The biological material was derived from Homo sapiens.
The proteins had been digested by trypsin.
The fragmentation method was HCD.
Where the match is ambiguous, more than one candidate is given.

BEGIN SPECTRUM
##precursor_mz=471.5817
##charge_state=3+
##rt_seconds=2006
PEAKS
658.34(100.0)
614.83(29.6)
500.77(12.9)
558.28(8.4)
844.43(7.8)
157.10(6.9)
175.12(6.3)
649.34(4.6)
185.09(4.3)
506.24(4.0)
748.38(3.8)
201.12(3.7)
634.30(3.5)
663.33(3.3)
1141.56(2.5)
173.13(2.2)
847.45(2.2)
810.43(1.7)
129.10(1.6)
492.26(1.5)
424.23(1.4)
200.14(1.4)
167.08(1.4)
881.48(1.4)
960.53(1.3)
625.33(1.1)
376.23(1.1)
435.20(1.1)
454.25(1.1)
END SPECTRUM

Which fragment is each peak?
- y1, 175.12
- y3, 435.20
- y4, 506.24
- y5, 634.30
- y7, 844.43
- y8++, 500.77
- y9++, 558.28
- y10++, 614.83
- y11++, 658.34
- b2, 185.09
- b8++, 454.25
- y8-NH3++, 492.26
- b2-H2O, 167.08
- b9-H2O, 960.53
- a2, 157.10
- internal SL-CO, 173.13
- internal SL, 201.12

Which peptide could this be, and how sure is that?
PSLDRPIQAMER (confident)

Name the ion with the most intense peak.
That's y11++ at m/z 658.34, in other words the last 11 residues (SLDRPIQAMER), charge 2+.

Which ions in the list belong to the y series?
y1, y3, y4, y5, y7, y8, y9, y10 and y11.